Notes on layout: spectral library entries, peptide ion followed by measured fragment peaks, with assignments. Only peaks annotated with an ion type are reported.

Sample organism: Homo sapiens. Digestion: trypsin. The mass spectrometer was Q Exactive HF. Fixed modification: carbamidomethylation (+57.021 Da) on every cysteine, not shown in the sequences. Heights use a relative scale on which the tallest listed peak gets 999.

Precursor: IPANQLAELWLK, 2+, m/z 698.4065
[129.1029, 937] <y1-H2O>,
[130.0868, 505] <y1-NH3>,
[141.1029, 723] <int(PA-CO)>,
[147.1136, 978] <y1>,
[159.0925, 999] <imm. W>,
[169.0981, 802] <int(PA)>,
[183.1500, 550] <a2>,
[211.1453, 519] <b2>,
[243.1091, 190] <int(NQ)>,
[260.1984, 658] <y2>,
[283.1422, 420] <int(PAN)>,
[300.1697, 350] <int(LW)>,
[411.2004, 455] <int(PANQ)>,
[446.2786, 392] <y3>,
[524.2866, 338] <b5>,
[559.3645, 287] <y4>,
[633.3514, 266] <y11-NH3^2>,
[641.8647, 796] <y11^2>,
[688.4053, 251] <y5>,
[759.4456, 691] <y6>,
[820.4268, 227] <b8-NH3>,
[837.4506, 548] <b8>,
[872.5314, 595] <y7>,
[950.5344, 282] <b9>,
[1000.5829, 212] <y8>,
[1114.6307, 560] <y9>,
[1185.6696, 603] <y10>,
[1282.7245, 238] <y11>
Certainty: near certain, 99%

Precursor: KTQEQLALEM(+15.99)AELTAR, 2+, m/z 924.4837
[175.1199, 219] <y1>,
[212.1412, 99] <b2-H2O>,
[460.2925, 107] <y4>,
[660.3713, 95] <y6>,
[728.3972, 117] <b6>,
[743.4091, 147] <y7-CH4SO>,
[799.4337, 131] <b7>,
[807.4082, 100] <y7>,
[860.4305, 93] <y15^2>,
[872.4530, 212] <y8-CH4SO>,
[892.4857, 999] <p-CH4SO^2>,
[915.4823, 260] <p-H2O^2>,
[936.4556, 155] <y8>,
[985.5408, 266] <y9-CH4SO>,
[1049.5385, 195] <y9>,
[1056.5784, 428] <y10-CH4SO>,
[1120.5724, 369] <y10>,
[1169.6547, 223] <y11-CH4SO>,
[1361.7214, 130] <y12>,
[1426.7554, 156] <y13-CH4SO>,
[1490.7643, 106] <y13>
Certainty: near certain, 99%